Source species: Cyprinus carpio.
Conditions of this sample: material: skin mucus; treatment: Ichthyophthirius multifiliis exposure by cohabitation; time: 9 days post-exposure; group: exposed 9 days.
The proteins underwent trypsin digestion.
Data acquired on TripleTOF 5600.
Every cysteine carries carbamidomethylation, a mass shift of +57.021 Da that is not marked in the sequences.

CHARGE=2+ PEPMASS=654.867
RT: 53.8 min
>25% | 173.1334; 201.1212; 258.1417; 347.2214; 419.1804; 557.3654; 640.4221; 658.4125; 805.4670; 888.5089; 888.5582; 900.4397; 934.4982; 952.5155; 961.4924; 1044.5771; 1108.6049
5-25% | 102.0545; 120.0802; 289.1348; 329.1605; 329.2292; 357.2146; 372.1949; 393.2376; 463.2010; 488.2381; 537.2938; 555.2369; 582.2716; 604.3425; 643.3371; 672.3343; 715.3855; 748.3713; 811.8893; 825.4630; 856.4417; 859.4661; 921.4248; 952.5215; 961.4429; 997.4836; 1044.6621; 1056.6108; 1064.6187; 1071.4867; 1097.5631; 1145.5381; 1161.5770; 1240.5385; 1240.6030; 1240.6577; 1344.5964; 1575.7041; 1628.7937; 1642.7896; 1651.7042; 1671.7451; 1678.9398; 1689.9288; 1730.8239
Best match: TVGVM(+15.99)FTPLTVK 0.99
Mods: oxidation on M5
Monoisotopic mass: 1307.7159 Da
Share of listed intensity explained: 33%
Stretches of unproven order: P8-K12
Interpreted peaks: 952.5155 = y8 | 1108.6049 = y10 | 557.3654 = y5 | 258.1417 = b3 | 805.4670 = y7 | 658.4125 = y6 | 934.4982 = y8-18 | 201.1212 = b2 | 120.0802 = F immonium | 357.2146 = b4 | 604.3425 = y11^2+